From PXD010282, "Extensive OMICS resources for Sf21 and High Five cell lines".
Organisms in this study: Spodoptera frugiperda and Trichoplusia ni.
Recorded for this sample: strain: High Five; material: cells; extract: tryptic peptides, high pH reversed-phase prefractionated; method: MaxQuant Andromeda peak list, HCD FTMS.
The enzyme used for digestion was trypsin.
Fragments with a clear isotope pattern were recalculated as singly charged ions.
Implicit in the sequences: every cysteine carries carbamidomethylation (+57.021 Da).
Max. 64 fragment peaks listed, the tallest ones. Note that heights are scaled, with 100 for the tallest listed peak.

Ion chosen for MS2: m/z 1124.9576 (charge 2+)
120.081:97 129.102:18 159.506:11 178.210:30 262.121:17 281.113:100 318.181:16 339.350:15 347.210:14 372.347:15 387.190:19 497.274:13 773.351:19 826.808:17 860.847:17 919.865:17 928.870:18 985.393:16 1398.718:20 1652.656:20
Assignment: KEEKEEEESDDDMGFGLFD
Probability correct: 60%
Assigned peaks:
| m/z | ion |
|---|---|
| 120.08 | Imm-F |
| 262.12 | internal-GFG |
| 281.11 | y2 |
| 318.18 | internal-FGL |
| 387.19 | b3 |
| 497.27 | b4-H2O |
| 919.87 | b16-NH3 2+ |